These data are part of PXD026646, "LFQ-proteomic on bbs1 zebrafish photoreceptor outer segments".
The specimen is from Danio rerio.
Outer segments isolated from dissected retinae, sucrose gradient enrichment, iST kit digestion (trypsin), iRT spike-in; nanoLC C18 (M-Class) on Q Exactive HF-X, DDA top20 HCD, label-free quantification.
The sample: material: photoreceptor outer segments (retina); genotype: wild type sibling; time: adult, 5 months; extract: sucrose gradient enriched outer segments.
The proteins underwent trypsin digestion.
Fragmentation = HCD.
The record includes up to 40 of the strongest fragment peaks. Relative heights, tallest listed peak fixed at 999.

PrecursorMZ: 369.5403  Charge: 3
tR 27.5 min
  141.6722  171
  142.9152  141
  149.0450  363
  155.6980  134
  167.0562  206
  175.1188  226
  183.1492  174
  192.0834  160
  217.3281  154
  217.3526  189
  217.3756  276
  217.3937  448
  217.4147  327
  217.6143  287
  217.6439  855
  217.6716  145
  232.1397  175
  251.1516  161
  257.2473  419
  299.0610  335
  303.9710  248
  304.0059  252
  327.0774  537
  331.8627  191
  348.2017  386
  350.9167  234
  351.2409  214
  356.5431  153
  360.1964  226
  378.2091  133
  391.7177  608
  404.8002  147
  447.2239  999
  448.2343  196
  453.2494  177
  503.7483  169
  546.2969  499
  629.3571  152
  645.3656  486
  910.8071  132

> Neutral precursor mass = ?
1105.599 Da, found by subtracting 1.00728 from the m/z and multiplying the difference by 3.

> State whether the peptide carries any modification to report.
No, none to report.

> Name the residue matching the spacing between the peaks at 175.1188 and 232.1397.
The step is 57.0209; glycine (G) has residue mass 57.0215 and matches it.

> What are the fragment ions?
447.2239 is y4; 391.7177 is y7^2; 546.2969 is y5; 645.3656 is y6; 348.2017 is int(PLH); 360.1964 is y3; 175.1188 is y1; 232.1397 is y2

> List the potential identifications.
  GGPLHVVSQGR | 99%

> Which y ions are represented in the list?
y1, y2, y3, y4, y5, y6 and y7.